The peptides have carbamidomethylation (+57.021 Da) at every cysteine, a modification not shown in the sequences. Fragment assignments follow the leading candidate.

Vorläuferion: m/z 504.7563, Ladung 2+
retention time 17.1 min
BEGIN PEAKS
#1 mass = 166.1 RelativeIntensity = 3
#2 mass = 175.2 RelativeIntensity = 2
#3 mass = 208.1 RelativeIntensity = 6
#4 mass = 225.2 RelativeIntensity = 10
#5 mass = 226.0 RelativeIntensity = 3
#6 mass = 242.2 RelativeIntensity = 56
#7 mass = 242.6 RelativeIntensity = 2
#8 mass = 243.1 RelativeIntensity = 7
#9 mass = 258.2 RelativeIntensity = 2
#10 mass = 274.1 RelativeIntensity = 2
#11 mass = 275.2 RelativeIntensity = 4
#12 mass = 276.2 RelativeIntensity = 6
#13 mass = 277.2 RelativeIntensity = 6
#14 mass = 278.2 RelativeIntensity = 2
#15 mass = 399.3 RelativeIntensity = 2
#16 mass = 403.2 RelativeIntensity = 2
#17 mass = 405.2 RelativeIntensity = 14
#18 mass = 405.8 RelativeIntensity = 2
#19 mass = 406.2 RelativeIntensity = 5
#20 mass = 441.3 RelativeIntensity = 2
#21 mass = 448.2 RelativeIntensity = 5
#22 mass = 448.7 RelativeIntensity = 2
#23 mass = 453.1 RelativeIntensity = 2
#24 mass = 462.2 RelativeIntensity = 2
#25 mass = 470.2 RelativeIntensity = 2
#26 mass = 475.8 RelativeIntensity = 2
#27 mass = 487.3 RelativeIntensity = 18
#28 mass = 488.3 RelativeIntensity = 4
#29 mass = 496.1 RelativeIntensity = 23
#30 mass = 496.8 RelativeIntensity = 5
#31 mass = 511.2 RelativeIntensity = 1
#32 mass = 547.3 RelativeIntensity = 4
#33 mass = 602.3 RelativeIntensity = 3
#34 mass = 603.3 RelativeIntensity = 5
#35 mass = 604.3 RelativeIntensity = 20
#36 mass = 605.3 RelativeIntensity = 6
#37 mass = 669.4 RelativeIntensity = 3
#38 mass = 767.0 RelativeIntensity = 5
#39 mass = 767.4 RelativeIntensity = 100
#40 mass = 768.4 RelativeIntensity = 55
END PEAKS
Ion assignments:
767.4  y8
242.2  b2
768.4  y8+i
496.1  precursor-H2O²⁺
604.3  y7
405.2  b3
225.2  b2-NH3
605.3  y7+i
448.2  y9²⁺
547.3  y6
462.2  b4
Plausible peptides: {"IQYGGSANAK": "high"}
Chemical formula: C43H69N13O15
Mass error: -5.5 ppm
Share of listed intensity explained: 73%
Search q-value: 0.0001
Source protein: Triosephosphate isomerase (AB1Y20_020169, A0AB34JWJ5)
Protein positions: 217-226
Species: Prymnesium parvum
Neutral mass: 1007.498 Da

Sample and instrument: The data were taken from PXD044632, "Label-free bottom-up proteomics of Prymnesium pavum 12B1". The sample originates from Prymnesium parvum. Experimental condition: strain: 12B1; material: lyophilized cell pellet; extract: tryptic peptides (urea/SDS lysate). The peptides result from digestion with trypsin. Fragmentation by CID; spectra measured on Orbitrap Fusion. Expect fragment mass errors of up to 0.5 m/z.